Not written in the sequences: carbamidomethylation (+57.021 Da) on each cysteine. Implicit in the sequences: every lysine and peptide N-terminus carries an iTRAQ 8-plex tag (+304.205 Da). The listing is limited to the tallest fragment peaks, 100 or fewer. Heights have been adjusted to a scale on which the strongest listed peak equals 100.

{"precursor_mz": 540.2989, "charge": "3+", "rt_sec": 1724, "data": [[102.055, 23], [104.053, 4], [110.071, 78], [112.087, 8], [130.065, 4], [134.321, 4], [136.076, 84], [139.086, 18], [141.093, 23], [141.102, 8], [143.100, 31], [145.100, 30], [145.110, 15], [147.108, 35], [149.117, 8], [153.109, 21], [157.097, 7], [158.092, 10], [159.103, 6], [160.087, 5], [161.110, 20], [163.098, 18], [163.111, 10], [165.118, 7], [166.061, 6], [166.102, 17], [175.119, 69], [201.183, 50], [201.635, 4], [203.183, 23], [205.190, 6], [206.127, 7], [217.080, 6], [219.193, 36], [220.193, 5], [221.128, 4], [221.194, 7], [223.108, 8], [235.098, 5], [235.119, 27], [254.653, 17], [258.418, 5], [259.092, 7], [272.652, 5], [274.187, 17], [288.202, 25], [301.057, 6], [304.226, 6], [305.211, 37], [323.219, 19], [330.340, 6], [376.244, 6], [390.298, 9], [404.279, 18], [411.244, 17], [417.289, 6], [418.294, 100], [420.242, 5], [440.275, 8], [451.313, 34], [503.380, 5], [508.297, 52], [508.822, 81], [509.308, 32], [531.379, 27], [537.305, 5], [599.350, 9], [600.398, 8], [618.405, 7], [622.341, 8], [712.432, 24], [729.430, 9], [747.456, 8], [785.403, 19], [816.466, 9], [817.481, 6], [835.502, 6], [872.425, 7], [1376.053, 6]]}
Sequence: LLSESYNPHVR
How sure: 99%
Lower-ranked matches: none in contention
Mods: only the fixed ones; Elemental formula: C65[13C]7H115N20[15N]O21; Theoretical neutral mass: 1617.8782 Da; Precursor error: -2.0 ppm; Explained intensity: 44%; Cleavages seen: 10 of 10; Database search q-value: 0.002; Residues whose order the peaks leave open: none
Explained peaks:
- b1, 418.29
- Imm-Y, 136.08
- Imm-H, 110.07
- y1, 175.12
- y4, 508.30
- intact tag, 305.21
- b2, 531.38
- Imm-E, 102.06
- y6, 785.40
- y3, 411.24
- y4++, 254.65
- y2, 274.19
- y1-NH3, 158.09
- a1, 390.30
- b5-H2O, 816.47
- Imm-R-NH3, 112.09
- b4, 747.46
- b3-H2O, 600.40
- y5, 622.34
- y7, 872.43
- y3++, 206.13
- b3, 618.41
- a2, 503.38

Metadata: The sample under study is from Prorocentrum donghaiense. The study asks how temperature changes the proteome of the marine dinoflagellate Prorocentrum donghaiense. Cultures were acclimated semi-continuously at 19, 22, 25 and 28 °C, and two biological replicates per temperature were combined in one iTRAQ 8-plex set that was fractionated before LC-MS/MS. Sample conditions: material: cells; medium: K medium in filtered seawater (30 psu); itraq mix: 19, 22, 25 and 28 °C, two biological replicates each. Cleaved with trypsin. Peptides were fragmented with HCD and the spectra were recorded on Q Exactive.